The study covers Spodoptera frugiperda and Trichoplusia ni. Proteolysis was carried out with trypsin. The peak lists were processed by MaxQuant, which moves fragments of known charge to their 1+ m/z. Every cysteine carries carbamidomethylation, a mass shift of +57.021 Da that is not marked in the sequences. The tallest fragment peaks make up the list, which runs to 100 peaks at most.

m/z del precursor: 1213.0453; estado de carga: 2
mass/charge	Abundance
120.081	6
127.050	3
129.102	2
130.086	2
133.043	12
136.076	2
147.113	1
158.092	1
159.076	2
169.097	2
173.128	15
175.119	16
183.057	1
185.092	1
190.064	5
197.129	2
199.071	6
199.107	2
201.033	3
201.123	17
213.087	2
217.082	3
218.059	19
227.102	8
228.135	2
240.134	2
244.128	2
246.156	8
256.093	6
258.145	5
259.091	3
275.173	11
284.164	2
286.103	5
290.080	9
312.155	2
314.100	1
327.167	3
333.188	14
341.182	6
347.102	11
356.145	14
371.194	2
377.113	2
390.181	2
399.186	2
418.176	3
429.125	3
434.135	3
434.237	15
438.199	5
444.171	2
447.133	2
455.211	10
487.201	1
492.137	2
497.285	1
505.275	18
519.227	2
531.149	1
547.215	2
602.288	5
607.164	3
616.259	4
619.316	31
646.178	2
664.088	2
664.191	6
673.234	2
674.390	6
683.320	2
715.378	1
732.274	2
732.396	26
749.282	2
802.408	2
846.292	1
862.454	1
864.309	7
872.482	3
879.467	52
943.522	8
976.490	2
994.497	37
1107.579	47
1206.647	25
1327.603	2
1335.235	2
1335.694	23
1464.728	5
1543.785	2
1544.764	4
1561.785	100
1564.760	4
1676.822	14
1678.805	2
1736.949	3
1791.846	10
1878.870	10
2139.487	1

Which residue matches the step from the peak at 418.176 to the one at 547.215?
Gap: 129.039 | Match: glutamate (E) | Residue mass: 129.043

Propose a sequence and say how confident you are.
  SLGCESDDPEEVLDFLNATSAR | 0.99

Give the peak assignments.
175.119: y1
246.156: y2
333.188: y3
434.237: y4
505.275: y5
619.316: y6
732.396: y7
879.467: y8
994.497: y9
1107.579: y10
1206.647: y11
1335.694: y12
1464.728: y13
1561.785: y14
1676.822: y15
1791.846: y16
1878.870: y17
201.123: b2
258.145: b3
418.176: b4
547.215: b5
749.282: b7
864.309: b8
158.092: y1-NH3
602.288: y6-NH3
715.378: y7-NH3
976.490: y9-H2O
1543.785: y14-H2O
1544.764: y14-NH3
240.134: b3-H2O
846.292: b8-H2O
173.128: a2
390.181: a4
519.227: a5
159.076: internal SA
185.092: internal DP-CO
190.064: internal GC-CO
199.071: internal ES-H2O
199.107: internal PE-CO
213.087: internal DP
217.082: internal ES
218.059: internal GC
227.102: internal PE
228.135: internal LN
259.091: internal EE
290.080: internal CE
347.102: internal GCE
356.145: internal PEE
377.113: internal CES
434.135: internal GCES
447.133: internal ESDD
455.211: internal PEEV
492.137: internal CESD
683.320: internal PEEVLD
120.081: immonium F
133.043: immonium C(cam)

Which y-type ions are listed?
y1, y2, y3, y4, y5, y6, y7, y8, y9, y10, y11, y12, y13, y14, y15, y16 and y17.

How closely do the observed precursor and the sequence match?
The theoretical value, m/z 1213.0448, yields a relative error of +0.4 ppm.

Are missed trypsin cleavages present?
No missed cleavages.

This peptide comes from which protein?
Juvenile hormone esterase isoform X1 (LOC118280278, A0A9R0ESG7, Spodoptera frugiperda), residues 346 to 367; number of other genes with the same peptide: 1.